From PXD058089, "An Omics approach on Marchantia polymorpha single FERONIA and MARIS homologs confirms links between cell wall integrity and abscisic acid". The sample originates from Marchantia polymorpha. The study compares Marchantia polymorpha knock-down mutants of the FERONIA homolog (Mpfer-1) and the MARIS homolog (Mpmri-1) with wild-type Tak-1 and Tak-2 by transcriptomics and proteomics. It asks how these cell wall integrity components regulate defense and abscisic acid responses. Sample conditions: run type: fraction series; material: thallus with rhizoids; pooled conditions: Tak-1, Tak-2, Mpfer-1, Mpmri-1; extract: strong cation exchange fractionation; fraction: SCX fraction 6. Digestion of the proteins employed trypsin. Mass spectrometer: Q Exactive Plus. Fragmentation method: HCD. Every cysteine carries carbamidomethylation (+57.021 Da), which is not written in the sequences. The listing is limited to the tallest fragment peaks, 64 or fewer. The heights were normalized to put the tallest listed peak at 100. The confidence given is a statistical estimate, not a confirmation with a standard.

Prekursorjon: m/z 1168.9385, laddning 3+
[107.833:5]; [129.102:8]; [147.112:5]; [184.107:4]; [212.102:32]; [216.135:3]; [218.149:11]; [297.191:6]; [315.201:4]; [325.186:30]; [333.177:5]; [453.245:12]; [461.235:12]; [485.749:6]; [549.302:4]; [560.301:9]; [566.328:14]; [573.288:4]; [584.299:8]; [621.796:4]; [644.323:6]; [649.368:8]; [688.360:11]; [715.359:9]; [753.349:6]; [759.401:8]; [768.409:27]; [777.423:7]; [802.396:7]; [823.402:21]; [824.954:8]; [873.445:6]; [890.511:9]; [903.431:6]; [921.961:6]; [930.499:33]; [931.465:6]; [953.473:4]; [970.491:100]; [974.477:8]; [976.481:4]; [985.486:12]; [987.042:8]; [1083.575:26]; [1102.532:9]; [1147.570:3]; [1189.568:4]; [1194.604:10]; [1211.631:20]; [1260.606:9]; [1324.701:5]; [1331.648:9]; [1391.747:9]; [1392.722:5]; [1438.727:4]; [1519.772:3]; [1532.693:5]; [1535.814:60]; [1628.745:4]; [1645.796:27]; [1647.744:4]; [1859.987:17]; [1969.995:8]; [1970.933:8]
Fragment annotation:
y1 +K: 147.112
y2 +A: 218.149
y3 +D: 333.177
y4 +Q: 461.235
y5 +V: 560.301
y7 +GA: 688.360
y8 +A: 759.401
y9 +N: 873.445
y10 +P: 970.491
y10++: 485.749
y11 +L: 1083.575
y12 +Q: 1211.631
y13 +I: 1324.701
y15 +PN: 1535.814
y15++: 768.409
y16++ +L: 824.954
y18 +PN: 1859.987
y18++: 930.499
y19++ +L: 987.042
b2 +SK: 216.135
b3 +V: 315.201
b5 +EE: 573.288
b6 +A: 644.323
b7 +A: 715.359
b8 +S: 802.396
b9 +T: 903.431
b10 +A: 974.477
b11 +Q: 1102.532
b12 +S: 1189.568
b13 +A: 1260.606
b14 +A: 1331.648
b16 +SN: 1532.693
b17 +L: 1645.796
b17++: 823.402
b20 +PNL: 1969.995
b20++: 985.486
b23++ +PNI: 1147.570
y1-H2O: 129.102
y10-NH3: 953.473
y12-NH3: 1194.604
b3-H2O: 297.191
b13-H2O++: 621.796
b20-H2O++: 976.481
int PN-CO: 184.107
int PN: 212.102
int NLP: 325.186
int PNIQ: 453.245
int PNIQL: 566.328
int PNLPNI: 649.368
Potential peptides:
1) SKVEEAASTAQSAASNLPNLPNIQLPNAGAVQDAK, near certain, 99%
Modified residues: none
Theoretical neutral mass: 3503.7856 Da
Mass error: +2.3 ppm
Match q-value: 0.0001
Precursor neutral mass: 3503.794 Da